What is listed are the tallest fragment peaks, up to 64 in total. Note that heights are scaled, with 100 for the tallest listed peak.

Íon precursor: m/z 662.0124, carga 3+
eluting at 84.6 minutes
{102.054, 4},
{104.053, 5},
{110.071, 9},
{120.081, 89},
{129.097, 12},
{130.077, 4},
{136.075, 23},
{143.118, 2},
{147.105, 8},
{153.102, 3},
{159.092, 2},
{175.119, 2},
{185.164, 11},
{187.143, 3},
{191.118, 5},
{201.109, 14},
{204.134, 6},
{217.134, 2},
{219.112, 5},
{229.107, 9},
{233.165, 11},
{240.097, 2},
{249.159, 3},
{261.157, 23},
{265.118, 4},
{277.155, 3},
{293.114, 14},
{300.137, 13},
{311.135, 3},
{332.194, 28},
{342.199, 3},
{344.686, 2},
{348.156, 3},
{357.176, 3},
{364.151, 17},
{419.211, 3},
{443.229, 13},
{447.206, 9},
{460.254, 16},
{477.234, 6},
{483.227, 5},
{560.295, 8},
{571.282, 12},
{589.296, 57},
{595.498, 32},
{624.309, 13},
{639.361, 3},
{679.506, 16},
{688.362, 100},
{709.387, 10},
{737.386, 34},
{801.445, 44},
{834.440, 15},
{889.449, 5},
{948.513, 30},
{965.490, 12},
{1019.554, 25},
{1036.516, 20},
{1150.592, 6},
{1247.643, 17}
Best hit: LLYEAFPMAFLVEQAGGK
Estimated confidence: 99%
Modifications: none
Formula: C94H142N20O25S
Explained intensity: 79%
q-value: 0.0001
Stretches of unproven order: L1-F6, G17-K18
Fragment assignments:
102.054	immonium E
104.053	immonium M
120.081	immonium F
136.075	immonium Y
191.118	int(AF-CO)
204.134	y2+
219.112	int(AF)
249.159	int(LY-CO)
261.157	y3+
265.118	int(YE-CO)
277.155	int(LY)
293.114	int(YE)
300.137	int(PMA)
332.194	y4+
342.199	int(LVE)
344.686	y7++
348.156	int(EAF)
357.176	int(VEQ)
364.151	int(YEA)
443.229	y5-NH3+
447.206	int(AFPM)
460.254	y5+
477.234	int(LYEA)
571.282	y6-H2O+
589.296	y6+
688.362	y7+
709.387	a6+
737.386	b6+
801.445	y8+
834.440	b7+
948.513	y9+
965.490	b8+
1019.554	y10+
1036.516	b9+
1150.592	y11+
1247.643	y12+

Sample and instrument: The peptides result from digestion with trypsin.